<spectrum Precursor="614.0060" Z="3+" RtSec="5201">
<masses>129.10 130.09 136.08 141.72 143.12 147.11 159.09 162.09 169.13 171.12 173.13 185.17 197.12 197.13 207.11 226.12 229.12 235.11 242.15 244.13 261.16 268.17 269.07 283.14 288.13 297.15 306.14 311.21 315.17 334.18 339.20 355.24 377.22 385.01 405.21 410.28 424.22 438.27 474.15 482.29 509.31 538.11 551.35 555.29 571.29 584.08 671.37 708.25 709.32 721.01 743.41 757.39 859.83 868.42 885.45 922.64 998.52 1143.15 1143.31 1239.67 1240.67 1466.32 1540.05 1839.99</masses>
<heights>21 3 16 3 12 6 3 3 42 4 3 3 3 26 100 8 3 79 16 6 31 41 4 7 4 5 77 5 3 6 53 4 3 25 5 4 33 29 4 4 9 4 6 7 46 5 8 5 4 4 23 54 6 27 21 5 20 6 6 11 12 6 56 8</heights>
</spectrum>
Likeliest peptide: SFAVPVAAVIQSVFYNK
Probability: 0.99
Elemental formula: C88H134N20O23
Calculated mass: 1838.9931 Da
Explained intensity: 77%
Backbone bonds with an ion: 12 of 16
Observed mass: 1838.996 Da
Fragment assignments: a2 at 207.11 | b2 at 235.11 | b3 at 306.14 | y6 at 757.39 | internal PVAA at 339.20 | y4 at 571.29 | internal VP-CO at 169.13 | internal AVP at 268.17 | y3 at 424.22 | y2 at 261.16 | internal PVAAV at 438.27 | y7-NH3 at 868.42 | internal VP at 197.13 | b8 at 743.41 | y1-H2O at 129.10 | y7 at 885.45 | y8 at 998.52 | Imm-Y at 136.08 | internal IQ at 242.15 | y11 isotope at 1240.67 | y11 at 1239.67 | y2-NH3 at 244.13 | y1 at 147.11 | internal PVAAVI at 551.35 | internal SVF at 334.18 | b4 at 405.21 | internal QSV-H2O at 297.15 | b3-H2O at 288.13 | internal AAVI at 355.24 | internal QSV at 315.17 | y1-NH3 at 130.09

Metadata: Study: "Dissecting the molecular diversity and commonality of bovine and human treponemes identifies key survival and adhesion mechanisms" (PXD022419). The sample: organism: Treponema phagedenis; material: cell pellet. Digest: trypsin. Note that the instrument was Q Exactive.